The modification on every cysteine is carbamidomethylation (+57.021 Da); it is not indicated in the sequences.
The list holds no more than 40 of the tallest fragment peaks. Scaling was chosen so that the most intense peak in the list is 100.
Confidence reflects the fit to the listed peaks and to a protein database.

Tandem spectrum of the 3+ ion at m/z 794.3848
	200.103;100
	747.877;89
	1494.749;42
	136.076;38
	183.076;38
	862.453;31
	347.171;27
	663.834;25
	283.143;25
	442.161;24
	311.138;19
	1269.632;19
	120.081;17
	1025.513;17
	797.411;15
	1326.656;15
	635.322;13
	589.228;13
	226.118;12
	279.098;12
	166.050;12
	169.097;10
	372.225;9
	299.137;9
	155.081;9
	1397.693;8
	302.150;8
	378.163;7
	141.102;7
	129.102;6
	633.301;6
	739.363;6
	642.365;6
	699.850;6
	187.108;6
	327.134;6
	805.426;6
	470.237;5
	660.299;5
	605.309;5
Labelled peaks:
* 120.081 = immonium F
* 129.102 = y1-H2O
* 136.076 = immonium Y
* 141.102 = internal PA-CO
* 155.081 = internal GP
* 169.097 = internal PA
* 183.076 = b2-NH3
* 200.103 = b2
* 226.118 = internal PAG
* 279.098 = internal YD
* 283.143 = internal FY-CO
* 299.137 = internal YY-CO
* 302.150 = internal GPF
* 311.138 = internal FY
* 327.134 = internal YY
* 347.171 = b3
* 372.225 = y4
* 378.163 = internal YDV
* 442.161 = internal YYD
* 470.237 = internal PAGPF
* 589.228 = internal FYYD
* 633.301 = internal PAGPFY
* 635.322 = y11++
* 642.365 = y6
* 663.834 = y12++
* 739.363 = y14-NH3++
* 747.877 = y14++
* 797.411 = y15++
* 805.426 = y7
* 862.453 = y8
* 1025.513 = y9
* 1269.632 = y11
* 1326.656 = y12
* 1397.693 = y13
* 1494.749 = y14
Proposed sequence: AQFYYDVPAGPFYGYNRPGAK 99%
Modifications: none
Monoisotopic mass: 2380.1277 Da
Precursor mass error: +2.1 ppm
Matched intensity: 95%
Bonds covered: 12 of 20
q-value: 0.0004
Order not shown by the fragments: A1-Q2, Y4-D6, P11-F12, N16-R17, P18-K21

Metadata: The enzyme used for digestion was trypsin. Mass spectrometer Q Exactive, fragmentation HCD.